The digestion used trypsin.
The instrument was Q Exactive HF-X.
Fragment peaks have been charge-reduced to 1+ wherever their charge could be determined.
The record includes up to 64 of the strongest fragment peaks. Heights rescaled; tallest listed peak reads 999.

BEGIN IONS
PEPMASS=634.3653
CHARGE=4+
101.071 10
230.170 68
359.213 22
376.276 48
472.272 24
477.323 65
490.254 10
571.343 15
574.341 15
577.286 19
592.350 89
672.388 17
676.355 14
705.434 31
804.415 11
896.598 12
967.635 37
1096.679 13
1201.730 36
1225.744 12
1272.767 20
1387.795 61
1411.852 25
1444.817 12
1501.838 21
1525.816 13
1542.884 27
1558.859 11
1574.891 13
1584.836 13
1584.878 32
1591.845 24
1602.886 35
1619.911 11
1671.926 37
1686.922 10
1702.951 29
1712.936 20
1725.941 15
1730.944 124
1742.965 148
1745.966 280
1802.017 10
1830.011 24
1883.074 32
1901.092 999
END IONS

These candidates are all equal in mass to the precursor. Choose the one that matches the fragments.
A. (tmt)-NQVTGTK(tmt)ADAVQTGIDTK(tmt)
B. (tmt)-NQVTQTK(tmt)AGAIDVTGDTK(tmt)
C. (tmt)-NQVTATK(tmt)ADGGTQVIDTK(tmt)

(tmt)-NQVTATK(tmt)ADGGTQVIDTK(tmt) (C). b and y ion matches: 10 for A, 6 for B and 15 for C.

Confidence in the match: 0.99
Annotated peaks:
- 101.071: imm Q
- 230.170: intact tag
- 376.276: y1
- 472.272: b2
- 477.323: y2
- 571.343: b3
- 574.341: y3-H2O
- 592.350: y3
- 672.388: b4
- 705.434: y4
- 1201.730: b7
- 1272.767: b8
- 1387.795: b9
- 1444.817: b10
- 1501.838: b11
- 1574.891: a12
- 1584.878: b12-H2O
- 1602.886: b12
- 1702.951: a13
- 1712.936: b13-H2O
- 1730.944: b13
- 1802.017: a14
- 1830.011: b14